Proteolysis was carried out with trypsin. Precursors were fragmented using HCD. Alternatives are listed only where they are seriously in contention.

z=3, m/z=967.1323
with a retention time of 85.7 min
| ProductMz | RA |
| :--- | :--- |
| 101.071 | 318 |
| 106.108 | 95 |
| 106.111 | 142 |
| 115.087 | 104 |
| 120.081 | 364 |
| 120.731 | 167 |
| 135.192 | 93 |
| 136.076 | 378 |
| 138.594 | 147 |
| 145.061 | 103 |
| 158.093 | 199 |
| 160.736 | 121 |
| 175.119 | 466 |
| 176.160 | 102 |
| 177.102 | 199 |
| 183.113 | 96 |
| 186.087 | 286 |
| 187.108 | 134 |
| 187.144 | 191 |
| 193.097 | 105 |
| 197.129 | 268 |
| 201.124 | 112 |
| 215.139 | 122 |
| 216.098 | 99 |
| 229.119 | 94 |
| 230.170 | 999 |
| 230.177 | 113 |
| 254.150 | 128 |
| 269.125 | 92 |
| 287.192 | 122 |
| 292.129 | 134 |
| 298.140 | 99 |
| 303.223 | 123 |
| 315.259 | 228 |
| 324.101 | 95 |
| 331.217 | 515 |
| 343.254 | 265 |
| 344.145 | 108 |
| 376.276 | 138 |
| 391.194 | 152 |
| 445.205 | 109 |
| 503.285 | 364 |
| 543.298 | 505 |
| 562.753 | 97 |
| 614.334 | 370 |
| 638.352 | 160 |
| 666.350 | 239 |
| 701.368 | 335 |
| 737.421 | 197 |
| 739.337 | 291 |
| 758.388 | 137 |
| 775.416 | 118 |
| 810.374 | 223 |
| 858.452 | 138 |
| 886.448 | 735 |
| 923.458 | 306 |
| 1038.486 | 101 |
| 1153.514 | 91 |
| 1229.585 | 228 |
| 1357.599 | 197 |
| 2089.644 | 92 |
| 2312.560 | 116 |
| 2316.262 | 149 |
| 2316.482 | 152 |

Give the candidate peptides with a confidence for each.
[+229.1629]-TPDASGQIDDVTLGFDDLAGYQSER
Certainty: 99%

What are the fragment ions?
101.071 (imm. Q) | 120.081 (imm. F) | 136.076 (imm. Y) | 145.061 (internal-SG) | 158.093 (y1-NH3) | 175.119 (y1) | 183.113 (internal-VT-H2O) | 186.087 (internal-GQ) | 187.144 (internal-TL-CO) | 197.129 (internal-TL-H2O) | 201.124 (internal-VT) | 215.139 (internal-TL) | 216.098 (internal-QS) | 229.119 (internal-ID) | 230.170 (whole tag) | 292.129 (internal-YQ) | 303.223 (a1) | 331.217 (b1) | 344.145 (internal-IDD) | 391.194 (y3) | 543.298 (b3) | 614.334 (b4) | 701.368 (b5) | 739.337 (y6) | 758.388 (b6) | 810.374 (y7) | 858.452 (a7) | 886.448 (b7) | 923.458 (y8) | 1038.486 (y9) | 1153.514 (y10) | 1229.585 (b10) | 1357.599 (y12)

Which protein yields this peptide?
Galactose mutarotase (CG10467-RA, C5WLR2), residues 57 to 81; it is shared, with other genes numbering 1.

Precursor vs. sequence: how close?
The theoretical m/z is 967.1313, which gives an error of +1.0 ppm.

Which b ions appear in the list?
b1, b3, b4, b5, b6, b7 and b10.

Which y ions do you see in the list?
y1, y3, y6, y7, y8, y9, y10 and y12.